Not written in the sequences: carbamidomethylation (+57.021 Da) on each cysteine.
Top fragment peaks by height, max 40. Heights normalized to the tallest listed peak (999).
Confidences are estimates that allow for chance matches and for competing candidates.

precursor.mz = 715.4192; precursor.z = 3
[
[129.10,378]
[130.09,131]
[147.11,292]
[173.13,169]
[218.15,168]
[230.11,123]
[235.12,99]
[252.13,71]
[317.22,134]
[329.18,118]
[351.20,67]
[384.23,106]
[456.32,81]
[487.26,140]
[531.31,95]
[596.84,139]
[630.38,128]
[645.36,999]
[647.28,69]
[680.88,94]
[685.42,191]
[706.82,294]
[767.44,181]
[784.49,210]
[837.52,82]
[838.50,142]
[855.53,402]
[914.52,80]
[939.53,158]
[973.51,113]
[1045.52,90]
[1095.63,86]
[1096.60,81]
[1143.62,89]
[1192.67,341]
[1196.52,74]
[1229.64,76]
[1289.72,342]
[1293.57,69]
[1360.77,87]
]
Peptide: KTLLTQVAPPGVTAHVVDVAK, probability 0.99
Mass error: -0.3 ppm; Bond coverage: 13 of 20; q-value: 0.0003
Explained peaks: 645.36: y13++, 855.53: b8, 129.10: y1-H2O, 1289.72: y13, 1192.67: y12, 147.11: y1, 784.49: b7, 685.42: b6, 767.44: y7, 218.15: y2, 939.53: y9, 838.50: b8-NH3, 596.84: y12++, 317.22: y3, 130.09: y1-NH3, 630.38: y6, 230.11: int(TQ), 329.18: int(TQV), 384.23: y7++, 531.31: y5, 680.88: y14++, 1360.77: y14, 1095.63: y11, 837.52: b8-H2O, 456.32: b4, 914.52: b18++, 252.13: int(PPG), 351.20: int(PPGV)

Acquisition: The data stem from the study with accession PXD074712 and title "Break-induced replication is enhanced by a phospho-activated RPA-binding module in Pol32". Species in the dataset: Escherichia coli and Saccharomyces cerevisiae. Trx-Pol32 RBM kinase reactions were reduced with TCEP, alkylated with iodoacetamide, desalted, digested with trypsin, cleaned up on C18, with optional TiO2 phosphopeptide enrichment. nanoLC on PepMap Neo C18, Orbitrap Exploris 480 with FAIMS, DDA HCD. Conditions of this sample: material: recombinant Trx-Pol32 RBM (aa 248-264) fusion protein expressed in E. coli; treatment: in vitro kinase reaction with TAP-tagged Cdc7. Enzyme used for proteolysis: trypsin. Which instrument and fragmentation? Orbitrap Exploris 480 and HCD.